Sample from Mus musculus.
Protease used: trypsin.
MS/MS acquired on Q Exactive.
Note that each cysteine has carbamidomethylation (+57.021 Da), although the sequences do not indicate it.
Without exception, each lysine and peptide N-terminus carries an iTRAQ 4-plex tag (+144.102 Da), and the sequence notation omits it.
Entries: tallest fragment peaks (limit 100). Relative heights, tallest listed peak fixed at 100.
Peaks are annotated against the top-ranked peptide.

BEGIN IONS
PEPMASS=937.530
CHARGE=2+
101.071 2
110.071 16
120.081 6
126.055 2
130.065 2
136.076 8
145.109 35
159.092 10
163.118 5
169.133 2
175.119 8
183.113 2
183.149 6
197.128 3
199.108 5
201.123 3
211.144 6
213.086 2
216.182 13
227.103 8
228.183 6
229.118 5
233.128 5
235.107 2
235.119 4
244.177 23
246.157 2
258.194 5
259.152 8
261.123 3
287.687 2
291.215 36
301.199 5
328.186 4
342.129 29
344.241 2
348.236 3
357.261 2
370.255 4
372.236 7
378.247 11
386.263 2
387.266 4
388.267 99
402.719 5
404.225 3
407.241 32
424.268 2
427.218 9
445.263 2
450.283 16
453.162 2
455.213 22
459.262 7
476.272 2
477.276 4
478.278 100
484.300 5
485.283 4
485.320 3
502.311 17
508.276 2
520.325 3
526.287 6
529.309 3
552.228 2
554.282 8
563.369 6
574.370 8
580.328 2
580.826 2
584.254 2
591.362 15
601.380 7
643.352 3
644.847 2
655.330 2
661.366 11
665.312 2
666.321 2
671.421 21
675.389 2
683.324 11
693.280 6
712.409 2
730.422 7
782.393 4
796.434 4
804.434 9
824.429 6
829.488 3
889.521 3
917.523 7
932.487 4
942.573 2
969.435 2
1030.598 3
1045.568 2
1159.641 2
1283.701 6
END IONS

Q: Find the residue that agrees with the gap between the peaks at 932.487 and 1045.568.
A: It works out to 113.081, which fits leucine or isoleucine (L/I) (residue mass 113.084).

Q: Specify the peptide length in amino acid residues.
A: 14 residues long.

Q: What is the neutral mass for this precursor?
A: It comes to 1873.045 Da, via (m/z − 1.00728) × 2.

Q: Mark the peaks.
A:
m/z 136.076: immonium Y
m/z 145.109: whole tag
m/z 183.149: int(LP-CO)
m/z 199.108: int(PE-CO)
m/z 201.123: int(DL-CO)
m/z 211.144: int(LP)
m/z 216.182: a1
m/z 227.103: int(PE)
m/z 229.118: int(DL)
m/z 235.107: int(YA)
m/z 244.177: b1
m/z 291.215: y1
m/z 328.186: int(DLV)
m/z 342.129: int(PED)
m/z 370.255: y2-H2O
m/z 388.267: y2
m/z 407.241: b2
m/z 450.283: a3
m/z 455.213: int(LPED)
m/z 478.278: b3
m/z 484.300: y3-H2O
m/z 485.283: y3-NH3
m/z 502.311: y3
m/z 529.309: y8++
m/z 554.282: int(PEDLV)
m/z 563.369: a4
m/z 591.362: b4
m/z 601.380: y4
m/z 683.324: int(PEDLVE)
m/z 712.409: y5-H2O
m/z 730.422: y5
m/z 829.488: y6
m/z 932.487: b7
m/z 942.573: y7
m/z 1045.568: b8
m/z 1283.701: y10

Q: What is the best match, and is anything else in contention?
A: VYALPEDLVEVNPK
Estimated probability: 99%
Alternative assignments: -

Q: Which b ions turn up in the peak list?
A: b1, b2, b3, b4, b7 and b8.

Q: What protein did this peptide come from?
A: Plastin-2 (Lcp1, Q61233), residues 597 to 610.